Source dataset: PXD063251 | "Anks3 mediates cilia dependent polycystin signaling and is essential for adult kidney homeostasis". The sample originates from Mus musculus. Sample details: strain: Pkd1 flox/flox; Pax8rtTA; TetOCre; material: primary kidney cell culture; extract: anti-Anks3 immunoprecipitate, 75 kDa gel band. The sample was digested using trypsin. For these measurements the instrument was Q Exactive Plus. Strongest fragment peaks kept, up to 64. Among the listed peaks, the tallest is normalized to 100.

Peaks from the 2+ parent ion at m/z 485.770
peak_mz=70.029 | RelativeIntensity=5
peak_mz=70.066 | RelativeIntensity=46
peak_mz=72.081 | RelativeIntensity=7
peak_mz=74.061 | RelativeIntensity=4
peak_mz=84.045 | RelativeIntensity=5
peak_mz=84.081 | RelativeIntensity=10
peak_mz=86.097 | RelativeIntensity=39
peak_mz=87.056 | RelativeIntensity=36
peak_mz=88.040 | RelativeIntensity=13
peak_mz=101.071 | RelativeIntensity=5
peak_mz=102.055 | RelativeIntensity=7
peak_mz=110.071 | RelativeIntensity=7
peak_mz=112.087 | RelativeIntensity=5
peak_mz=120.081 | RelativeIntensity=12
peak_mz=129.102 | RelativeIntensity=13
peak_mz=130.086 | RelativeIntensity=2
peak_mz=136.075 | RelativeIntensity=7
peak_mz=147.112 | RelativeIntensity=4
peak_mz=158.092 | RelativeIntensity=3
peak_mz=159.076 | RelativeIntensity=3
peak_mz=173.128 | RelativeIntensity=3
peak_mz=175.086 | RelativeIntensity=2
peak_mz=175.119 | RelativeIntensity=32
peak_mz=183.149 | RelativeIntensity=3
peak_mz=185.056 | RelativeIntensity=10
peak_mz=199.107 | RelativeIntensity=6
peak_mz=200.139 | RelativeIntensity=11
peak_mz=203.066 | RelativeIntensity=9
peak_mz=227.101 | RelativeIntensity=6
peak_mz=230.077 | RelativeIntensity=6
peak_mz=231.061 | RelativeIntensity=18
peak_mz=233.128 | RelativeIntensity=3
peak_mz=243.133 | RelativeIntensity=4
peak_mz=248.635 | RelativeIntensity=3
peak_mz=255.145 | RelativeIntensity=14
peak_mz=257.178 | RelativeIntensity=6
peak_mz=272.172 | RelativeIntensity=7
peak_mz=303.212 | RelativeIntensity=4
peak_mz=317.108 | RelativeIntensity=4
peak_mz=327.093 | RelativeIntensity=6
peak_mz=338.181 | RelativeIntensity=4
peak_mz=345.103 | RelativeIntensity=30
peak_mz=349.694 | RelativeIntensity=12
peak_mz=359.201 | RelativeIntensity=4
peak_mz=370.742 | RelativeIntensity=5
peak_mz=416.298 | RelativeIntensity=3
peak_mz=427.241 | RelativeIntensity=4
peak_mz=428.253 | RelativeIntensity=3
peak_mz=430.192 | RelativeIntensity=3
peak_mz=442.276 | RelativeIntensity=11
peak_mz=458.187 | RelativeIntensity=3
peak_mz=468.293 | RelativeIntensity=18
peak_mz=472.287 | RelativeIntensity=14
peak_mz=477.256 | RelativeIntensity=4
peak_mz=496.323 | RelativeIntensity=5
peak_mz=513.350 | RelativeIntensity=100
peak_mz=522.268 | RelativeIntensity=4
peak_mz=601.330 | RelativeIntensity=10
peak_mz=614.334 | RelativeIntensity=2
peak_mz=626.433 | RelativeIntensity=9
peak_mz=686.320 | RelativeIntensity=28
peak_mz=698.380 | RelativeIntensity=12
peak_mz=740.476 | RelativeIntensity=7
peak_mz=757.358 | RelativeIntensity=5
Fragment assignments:
imm P	70.07
imm K-NH3	84.08
imm L/I	86.10
imm N	87.06
a1	88.04
imm R-NH3	112.09
y1-NH3	158.09
y1	175.12
a2	203.07
int(DN)	230.08
b2	231.06
y4 2+	257.18
y2	303.21
a3	317.11
b3-H2O	327.09
b3	345.10
y6 2+	370.74
y3	416.30
y7 2+	428.25
a4	430.19
b4	458.19
prec-NH3 2+	477.26
y4-NH3	496.32
y4	513.35
y5	626.43
y6	740.48
Match: DDNLPIKR
Assignment confidence: almost certain, 99%
Molecular formula: C41H71N13O14
Calculated mass: 969.5243 Da
Matched intensity: 59%
Probably co-isolated: RVGNSGDAPELSPR, 3+, precursor 485.58. Ions: y2 272.17, y3 359.20, b4 427.24, y4 472.29, y5 601.33, b7 686.32, y6 698.38, b8 757.36